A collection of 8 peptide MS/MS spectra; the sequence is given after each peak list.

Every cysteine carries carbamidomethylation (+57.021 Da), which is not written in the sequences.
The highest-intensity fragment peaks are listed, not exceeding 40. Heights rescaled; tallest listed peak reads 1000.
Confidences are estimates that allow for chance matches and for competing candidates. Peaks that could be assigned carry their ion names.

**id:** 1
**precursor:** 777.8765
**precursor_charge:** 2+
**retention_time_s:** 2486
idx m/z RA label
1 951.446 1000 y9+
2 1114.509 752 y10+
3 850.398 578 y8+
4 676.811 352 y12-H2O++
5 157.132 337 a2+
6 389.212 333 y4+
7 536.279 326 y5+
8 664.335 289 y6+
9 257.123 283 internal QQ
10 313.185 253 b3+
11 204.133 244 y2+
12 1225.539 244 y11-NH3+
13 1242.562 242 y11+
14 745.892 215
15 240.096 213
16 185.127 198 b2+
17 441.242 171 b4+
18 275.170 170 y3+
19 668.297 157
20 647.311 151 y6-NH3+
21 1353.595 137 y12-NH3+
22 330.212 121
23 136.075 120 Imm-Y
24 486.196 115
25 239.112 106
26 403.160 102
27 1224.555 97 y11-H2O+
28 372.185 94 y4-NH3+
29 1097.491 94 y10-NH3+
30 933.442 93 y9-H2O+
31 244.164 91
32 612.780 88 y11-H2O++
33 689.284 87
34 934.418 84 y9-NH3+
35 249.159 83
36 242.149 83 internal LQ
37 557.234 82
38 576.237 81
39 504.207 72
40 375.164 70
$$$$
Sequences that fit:
#1 ALQQYTADQFNAGK, probability 99%
Bonds covered: 10 of 13
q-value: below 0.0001

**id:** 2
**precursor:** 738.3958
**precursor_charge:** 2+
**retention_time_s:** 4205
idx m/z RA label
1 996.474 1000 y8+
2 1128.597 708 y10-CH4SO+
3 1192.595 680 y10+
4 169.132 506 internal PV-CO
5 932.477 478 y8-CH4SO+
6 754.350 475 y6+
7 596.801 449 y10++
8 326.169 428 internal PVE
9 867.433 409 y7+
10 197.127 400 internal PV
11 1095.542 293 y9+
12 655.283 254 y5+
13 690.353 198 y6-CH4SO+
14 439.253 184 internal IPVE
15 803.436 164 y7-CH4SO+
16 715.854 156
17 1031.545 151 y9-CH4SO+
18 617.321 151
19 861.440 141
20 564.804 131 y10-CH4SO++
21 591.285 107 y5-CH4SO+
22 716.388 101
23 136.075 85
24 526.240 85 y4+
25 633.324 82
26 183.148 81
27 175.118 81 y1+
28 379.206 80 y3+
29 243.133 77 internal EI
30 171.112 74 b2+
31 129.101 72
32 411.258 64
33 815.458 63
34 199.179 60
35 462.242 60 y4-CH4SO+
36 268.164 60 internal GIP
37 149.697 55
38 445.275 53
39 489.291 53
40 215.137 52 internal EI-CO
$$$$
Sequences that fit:
#1 IGIPVEIVEM(+15.99)GFR, probability 99%
Bonds covered: 10 of 12
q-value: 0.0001

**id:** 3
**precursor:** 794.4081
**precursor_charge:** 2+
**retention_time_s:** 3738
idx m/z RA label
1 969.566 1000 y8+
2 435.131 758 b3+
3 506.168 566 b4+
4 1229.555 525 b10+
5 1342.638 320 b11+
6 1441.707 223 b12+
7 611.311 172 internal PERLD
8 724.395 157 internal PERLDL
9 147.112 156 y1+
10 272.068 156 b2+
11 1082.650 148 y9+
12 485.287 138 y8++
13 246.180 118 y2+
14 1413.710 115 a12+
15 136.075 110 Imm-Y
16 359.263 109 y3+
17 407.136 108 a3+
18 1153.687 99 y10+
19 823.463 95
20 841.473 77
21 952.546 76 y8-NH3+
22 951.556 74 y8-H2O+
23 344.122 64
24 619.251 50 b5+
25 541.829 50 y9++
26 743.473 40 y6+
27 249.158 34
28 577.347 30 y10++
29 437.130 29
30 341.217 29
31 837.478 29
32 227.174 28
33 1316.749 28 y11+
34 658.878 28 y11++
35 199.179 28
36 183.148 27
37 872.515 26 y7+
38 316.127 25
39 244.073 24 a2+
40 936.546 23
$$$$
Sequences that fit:
#1 (-17.03)-QCYALPERLDLVK, probability 99%
Bonds covered: 9 of 12
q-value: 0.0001

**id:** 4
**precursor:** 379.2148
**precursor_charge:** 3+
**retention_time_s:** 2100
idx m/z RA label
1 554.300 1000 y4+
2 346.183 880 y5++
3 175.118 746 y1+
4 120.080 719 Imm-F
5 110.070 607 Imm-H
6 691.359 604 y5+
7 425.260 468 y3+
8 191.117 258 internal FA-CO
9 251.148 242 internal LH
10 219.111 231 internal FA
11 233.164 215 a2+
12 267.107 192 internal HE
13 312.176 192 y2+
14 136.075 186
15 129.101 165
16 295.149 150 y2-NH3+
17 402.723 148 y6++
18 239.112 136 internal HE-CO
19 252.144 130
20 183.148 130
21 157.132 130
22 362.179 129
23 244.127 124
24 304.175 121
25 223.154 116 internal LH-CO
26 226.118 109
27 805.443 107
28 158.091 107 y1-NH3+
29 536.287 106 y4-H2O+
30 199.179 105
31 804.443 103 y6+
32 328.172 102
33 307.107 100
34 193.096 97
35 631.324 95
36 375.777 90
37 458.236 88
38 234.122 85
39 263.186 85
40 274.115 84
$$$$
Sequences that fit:
#1 IFALHELHR, probability 99%
Bonds covered: 6 of 8
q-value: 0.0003

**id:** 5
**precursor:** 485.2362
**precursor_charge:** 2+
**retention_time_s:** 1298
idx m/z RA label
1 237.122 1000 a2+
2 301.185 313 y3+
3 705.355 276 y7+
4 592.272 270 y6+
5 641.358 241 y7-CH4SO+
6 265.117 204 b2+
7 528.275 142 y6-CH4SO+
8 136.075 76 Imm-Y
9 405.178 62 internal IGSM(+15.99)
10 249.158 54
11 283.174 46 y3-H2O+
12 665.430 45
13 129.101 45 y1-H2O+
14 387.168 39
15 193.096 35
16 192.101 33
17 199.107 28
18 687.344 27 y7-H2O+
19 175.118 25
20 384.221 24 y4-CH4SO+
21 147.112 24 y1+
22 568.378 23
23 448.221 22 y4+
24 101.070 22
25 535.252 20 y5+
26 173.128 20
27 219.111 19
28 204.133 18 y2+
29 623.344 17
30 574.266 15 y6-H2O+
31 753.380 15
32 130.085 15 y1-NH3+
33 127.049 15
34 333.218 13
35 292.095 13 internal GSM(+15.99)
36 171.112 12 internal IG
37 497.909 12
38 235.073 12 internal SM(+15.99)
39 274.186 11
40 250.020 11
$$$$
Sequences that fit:
#1 TYIGSM(+15.99)PGK, probability 99%
Bonds covered: 7 of 8
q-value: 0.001

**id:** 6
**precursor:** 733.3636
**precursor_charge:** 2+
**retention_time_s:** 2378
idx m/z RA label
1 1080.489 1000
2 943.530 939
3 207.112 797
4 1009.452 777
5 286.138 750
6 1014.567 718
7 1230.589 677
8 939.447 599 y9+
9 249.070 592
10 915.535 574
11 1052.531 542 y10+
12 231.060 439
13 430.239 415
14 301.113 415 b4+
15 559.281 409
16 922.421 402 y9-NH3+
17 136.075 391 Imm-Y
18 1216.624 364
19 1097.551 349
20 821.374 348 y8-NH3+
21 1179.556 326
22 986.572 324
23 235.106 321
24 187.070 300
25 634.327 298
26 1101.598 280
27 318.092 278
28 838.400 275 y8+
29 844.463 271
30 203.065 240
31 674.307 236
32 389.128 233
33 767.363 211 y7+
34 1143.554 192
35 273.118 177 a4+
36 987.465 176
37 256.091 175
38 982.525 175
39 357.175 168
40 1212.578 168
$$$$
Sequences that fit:
#1 GDGAILTATQNGYGK, probability 90%
Bonds covered: 5 of 14
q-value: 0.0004

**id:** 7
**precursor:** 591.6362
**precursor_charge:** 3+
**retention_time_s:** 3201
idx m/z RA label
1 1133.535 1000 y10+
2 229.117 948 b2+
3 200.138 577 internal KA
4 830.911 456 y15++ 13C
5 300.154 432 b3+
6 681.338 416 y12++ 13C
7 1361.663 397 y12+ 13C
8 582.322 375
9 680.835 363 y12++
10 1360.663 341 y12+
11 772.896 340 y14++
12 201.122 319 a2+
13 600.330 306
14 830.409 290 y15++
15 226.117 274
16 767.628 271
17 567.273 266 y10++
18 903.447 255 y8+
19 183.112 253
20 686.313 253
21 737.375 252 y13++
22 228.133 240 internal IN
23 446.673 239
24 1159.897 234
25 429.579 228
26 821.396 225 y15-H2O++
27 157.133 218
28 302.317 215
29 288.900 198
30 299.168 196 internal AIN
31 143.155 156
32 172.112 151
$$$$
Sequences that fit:
#1 IDAINITEVRDKAEGE, probability 90%
Bonds covered: 6 of 15
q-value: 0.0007

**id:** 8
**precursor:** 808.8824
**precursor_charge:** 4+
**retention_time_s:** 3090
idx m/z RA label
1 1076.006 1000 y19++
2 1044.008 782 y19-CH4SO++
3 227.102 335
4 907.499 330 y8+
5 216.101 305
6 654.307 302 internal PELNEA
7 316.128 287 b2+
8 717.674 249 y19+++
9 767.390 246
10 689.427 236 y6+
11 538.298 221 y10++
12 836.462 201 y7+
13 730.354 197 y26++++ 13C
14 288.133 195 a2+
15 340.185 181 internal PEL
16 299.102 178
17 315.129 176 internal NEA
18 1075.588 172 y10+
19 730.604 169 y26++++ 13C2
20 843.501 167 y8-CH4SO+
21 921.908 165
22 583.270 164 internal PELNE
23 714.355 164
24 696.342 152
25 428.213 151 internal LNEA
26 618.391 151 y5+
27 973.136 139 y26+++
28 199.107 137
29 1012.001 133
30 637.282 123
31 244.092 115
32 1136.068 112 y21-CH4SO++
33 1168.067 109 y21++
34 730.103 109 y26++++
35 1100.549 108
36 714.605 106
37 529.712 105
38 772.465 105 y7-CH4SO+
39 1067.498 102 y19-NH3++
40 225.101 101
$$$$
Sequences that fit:
#1 WEPELNEAIPNDERDTTM(+15.99)PAAM(+15.99)ATTLRK, probability 90%
Bonds covered: 8 of 27
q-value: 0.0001

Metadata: Proteins were subjected to digestion with trypsin. Instrument used: Orbitrap Fusion Lumos. Fragmentation used: HCD.